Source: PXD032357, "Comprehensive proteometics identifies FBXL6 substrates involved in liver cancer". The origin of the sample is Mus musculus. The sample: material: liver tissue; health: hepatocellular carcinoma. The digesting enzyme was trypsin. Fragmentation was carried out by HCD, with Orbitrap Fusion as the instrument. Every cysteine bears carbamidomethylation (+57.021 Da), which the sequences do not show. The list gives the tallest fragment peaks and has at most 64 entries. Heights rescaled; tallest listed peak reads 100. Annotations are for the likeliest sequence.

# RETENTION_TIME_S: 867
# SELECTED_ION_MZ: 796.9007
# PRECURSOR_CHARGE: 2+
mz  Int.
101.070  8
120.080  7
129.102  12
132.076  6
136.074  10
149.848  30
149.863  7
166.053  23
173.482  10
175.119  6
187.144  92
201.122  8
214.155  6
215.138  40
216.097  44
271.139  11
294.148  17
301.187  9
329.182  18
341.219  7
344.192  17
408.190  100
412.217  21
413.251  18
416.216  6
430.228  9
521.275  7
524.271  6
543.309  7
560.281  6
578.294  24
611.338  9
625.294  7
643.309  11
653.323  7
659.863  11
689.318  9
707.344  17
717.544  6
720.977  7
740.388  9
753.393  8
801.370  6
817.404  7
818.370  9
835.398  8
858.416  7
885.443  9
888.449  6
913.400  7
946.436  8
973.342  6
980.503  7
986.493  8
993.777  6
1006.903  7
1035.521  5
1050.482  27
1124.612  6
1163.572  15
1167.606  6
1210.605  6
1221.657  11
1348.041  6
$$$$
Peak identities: 166.05 = y1, 408.19 = y2, 521.28 = y3, 578.29 = y4, 707.34 = y5, 835.40 = y6, 1050.48 = y8, 1163.57 = y9, 215.14 = b2, 430.23 = b4, 543.31 = b5, 344.19 = y2-CH4SO, 560.28 = y4-H2O, 689.32 = y5-H2O, 818.37 = y6-NH3, 946.44 = y7-NH3, 986.49 = y8-CH4SO, 412.22 = b4-H2O, 740.39 = b7-H2O, 1167.61 = b11-H2O, 187.14 = a2, 201.12 = int(LS), 216.10 = int(SQ), 329.18 = int(LSQ), 413.25 = int(GIK[GG]), 416.22 = int(SQLS), 101.07 = immonium Q
Shortlist:
  TLSQLSQQEGIK[GG]M[Oxidation]	99%
Precursor mass error: -0.5 ppm; Matched intensity: 65%; Backbone bonds with an ion: 9 of 12; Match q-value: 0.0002; Protein: TGF-beta receptor type-1 (Tgfbr1, Q64729); Residues: 491-503; Organism: Mus musculus; Residues the ladder does not order: T1-L2, S3-Q4, S6-Q7